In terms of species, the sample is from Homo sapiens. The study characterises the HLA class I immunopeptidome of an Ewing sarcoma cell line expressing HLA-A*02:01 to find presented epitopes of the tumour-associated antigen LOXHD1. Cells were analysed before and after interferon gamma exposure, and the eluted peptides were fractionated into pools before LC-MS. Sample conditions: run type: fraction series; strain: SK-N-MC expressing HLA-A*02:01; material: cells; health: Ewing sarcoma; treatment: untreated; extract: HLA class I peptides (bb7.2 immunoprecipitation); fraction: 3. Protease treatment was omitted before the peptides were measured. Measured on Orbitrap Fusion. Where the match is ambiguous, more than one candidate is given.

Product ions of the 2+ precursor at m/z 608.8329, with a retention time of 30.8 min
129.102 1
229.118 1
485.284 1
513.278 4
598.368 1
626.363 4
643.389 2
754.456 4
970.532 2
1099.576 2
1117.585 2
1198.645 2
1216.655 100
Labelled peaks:
b4	513.278
b5	626.363
b6	754.456
b8	970.532
b9	1099.576
y2-H2O	229.118
a4	485.284
a5	598.368
precursor	1216.655
Putative peptide: RINEIKSEEV
Confidence in the match: 90%
Runners-up: none
Elemental formula: C51H89N15O19; Calculated monoisotopic mass: 1215.6459 Da; Share of listed intensity explained: 94%; Backbone bonds with an ion: 5 of 9; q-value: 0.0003; Protein's organism: Homo sapiens; Stretches of unproven order: R1-E4, S7-E8